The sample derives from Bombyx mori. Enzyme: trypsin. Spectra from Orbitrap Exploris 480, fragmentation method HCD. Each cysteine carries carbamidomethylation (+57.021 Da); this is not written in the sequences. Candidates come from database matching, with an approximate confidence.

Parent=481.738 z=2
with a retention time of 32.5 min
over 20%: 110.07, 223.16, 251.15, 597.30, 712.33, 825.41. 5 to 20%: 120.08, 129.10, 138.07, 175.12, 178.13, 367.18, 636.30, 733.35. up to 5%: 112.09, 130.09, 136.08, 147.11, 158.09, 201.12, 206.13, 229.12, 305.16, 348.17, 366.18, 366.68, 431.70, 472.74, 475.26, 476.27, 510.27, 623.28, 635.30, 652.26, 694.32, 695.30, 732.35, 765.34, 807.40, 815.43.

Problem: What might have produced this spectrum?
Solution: HLDSSTFR 99%

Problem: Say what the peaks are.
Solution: {"110.07": "imm. H", "112.09": "imm. R-NH3", "120.08": "imm. F", "158.09": "y1-NH3", "175.12": "y1", "201.12": "LD-CO internal", "223.16": "a2", "229.12": "LD internal", "251.15": "b2", "305.16": "y2-NH3", "348.17": "b3-H2O", "366.18": "b3", "472.74": "precursor-H2O^2", "510.27": "y4", "597.30": "y5", "623.28": "b6-H2O", "694.32": "y6-H2O", "695.30": "y6-NH3", "712.33": "y6", "807.40": "y7-H2O", "825.41": "y7"}

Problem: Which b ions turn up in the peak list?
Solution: b2 and b3.

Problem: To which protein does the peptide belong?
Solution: Thioredoxin domain-containing protein (A0A8R2DM14), residues 408 to 415; the same sequence is also encoded elsewhere (other genes: 1).

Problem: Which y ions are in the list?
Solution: y1, y4, y5, y6 and y7.